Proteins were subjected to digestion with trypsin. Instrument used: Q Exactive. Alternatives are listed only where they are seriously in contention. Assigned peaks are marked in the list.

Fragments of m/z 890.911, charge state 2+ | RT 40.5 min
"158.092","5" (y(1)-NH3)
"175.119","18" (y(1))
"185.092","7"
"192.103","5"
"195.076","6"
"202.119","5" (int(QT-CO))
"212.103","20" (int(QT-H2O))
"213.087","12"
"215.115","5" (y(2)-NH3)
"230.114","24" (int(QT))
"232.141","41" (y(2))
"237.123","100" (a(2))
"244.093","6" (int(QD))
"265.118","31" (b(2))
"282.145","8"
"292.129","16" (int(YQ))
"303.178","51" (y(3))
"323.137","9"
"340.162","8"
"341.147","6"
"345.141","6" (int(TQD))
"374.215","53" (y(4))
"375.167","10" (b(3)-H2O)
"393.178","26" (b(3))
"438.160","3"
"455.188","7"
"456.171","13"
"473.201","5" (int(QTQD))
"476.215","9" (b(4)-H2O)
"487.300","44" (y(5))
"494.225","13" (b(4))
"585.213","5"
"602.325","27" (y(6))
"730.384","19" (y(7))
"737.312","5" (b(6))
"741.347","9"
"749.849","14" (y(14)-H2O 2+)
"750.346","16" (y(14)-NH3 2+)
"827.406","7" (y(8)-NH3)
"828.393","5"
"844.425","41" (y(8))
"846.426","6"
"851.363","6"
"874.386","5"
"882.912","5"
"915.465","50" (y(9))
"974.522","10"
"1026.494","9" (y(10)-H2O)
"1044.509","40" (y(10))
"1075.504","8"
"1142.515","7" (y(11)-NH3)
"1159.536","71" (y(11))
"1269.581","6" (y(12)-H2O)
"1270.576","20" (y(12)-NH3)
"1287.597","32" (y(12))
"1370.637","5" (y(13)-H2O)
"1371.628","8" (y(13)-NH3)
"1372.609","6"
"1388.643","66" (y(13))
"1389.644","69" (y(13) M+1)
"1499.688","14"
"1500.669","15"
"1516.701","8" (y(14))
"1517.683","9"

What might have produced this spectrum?
TYQTQDEANQDLAAGR (near certain)